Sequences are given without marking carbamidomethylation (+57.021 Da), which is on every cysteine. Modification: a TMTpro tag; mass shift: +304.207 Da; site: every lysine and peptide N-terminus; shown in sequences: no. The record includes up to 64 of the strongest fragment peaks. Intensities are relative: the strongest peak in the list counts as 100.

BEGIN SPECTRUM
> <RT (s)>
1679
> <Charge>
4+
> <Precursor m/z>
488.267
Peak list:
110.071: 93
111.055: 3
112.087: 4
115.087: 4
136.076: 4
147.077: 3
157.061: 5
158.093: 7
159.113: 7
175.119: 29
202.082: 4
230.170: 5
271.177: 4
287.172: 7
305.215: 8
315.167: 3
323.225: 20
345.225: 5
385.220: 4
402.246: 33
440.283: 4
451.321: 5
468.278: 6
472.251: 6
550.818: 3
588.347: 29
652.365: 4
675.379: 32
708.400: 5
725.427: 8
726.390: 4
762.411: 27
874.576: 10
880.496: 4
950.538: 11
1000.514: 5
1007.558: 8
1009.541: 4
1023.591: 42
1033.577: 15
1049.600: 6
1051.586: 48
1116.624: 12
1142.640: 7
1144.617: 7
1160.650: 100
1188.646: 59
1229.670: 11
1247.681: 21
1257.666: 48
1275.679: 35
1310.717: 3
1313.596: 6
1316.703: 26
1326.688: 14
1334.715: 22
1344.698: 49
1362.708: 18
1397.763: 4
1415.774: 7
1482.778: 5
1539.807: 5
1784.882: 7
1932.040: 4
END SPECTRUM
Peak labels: {"y1 +R": 175.119, "y3 +GI": 345.225, "y4 +G": 402.246, "y6 +VS": 588.347, "y7 +S": 675.379, "y8 +S": 762.411, "y10 +TH": 1000.514, "y14": 1482.778, "b1 +Y": 468.278, "b3 +TR": 725.427, "b5 +PQ": 950.538, "b6 +T": 1051.586, "b7 +H": 1188.646, "b8 +S": 1275.679, "b9 +S": 1362.708, "y1-NH3": 158.093, "y2-NH3": 271.177, "y4-NH3": 385.220, "y5-NH3": 472.251, "b3-NH3": 708.400, "b6-H2O": 1033.577, "b8-H2O": 1257.666, "b9-H2O": 1344.698, "a1": 440.283, "a6": 1023.591, "a7": 1160.650, "a8": 1247.681, "a9": 1334.715, "internal-SGG": 202.082, "internal-SGGI": 315.167, "imm(H)": 110.071, "imm(R-NH3)": 112.087, "imm(Y)": 136.076, "whole tag": 305.215}
Possible peptides:
- YTRPQTHSSVSGGIR [0.99]
Modified residues: only the fixed ones
Cleavages seen: 10 of 14
Protein's organism: Rattus norvegicus
Order not shown by the fragments: T2-R3, P4-Q5, V10-S11, G13-I14

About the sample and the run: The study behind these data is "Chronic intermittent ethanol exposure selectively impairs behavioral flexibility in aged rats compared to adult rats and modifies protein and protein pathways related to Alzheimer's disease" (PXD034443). The sample derives from Rattus norvegicus. Peptides were generated by digestion with trypsin. Spectra were acquired on Q Exactive HF.